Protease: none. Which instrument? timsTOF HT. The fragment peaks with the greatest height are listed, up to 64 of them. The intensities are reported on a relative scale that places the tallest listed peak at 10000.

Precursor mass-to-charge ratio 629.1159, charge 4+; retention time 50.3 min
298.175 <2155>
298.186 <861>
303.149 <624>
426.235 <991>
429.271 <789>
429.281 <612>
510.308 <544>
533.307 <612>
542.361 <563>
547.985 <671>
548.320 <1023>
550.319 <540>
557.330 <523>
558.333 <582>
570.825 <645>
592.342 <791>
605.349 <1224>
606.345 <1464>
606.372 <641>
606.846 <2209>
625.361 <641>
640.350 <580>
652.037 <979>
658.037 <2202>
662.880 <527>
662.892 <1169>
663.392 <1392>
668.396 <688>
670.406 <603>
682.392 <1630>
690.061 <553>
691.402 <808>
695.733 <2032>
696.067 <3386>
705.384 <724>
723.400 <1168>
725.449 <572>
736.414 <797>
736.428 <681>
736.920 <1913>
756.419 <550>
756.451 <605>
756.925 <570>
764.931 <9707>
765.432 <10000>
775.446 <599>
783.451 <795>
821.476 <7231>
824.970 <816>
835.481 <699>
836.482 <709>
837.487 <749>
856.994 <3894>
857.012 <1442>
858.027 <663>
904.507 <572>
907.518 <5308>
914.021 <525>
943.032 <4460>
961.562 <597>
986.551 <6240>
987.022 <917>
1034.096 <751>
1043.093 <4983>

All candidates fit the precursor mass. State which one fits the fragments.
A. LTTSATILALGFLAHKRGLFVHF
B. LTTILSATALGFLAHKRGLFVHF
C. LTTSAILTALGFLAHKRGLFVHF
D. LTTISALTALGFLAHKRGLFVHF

The answer is B. A count of matched b and y ions gives 10 for A, 19 for B, 12 for C and 15 for D.

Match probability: 99%
Peaks accounted for:
b3-H2O	298.175
y2	303.149
b4	429.271
b5	542.361
y14+++	547.985
y14+++ isotope	548.320
y20++++	550.319
y9++	570.825
y16+++	605.349
y10++	606.345
y18+++	658.037
y11++	662.880
y19+++	695.733
y19+++ isotope	696.067
y12++	736.414
y13-NH3++	756.419
y13-NH3++ isotope	756.925
y13++	764.931
y13++ isotope	765.432
b22+++	783.451
y14++	821.476
y15++	856.994
y16++	907.518
y17++	943.032
y18++	986.551
y19-H2O++	1034.096
y19++	1043.093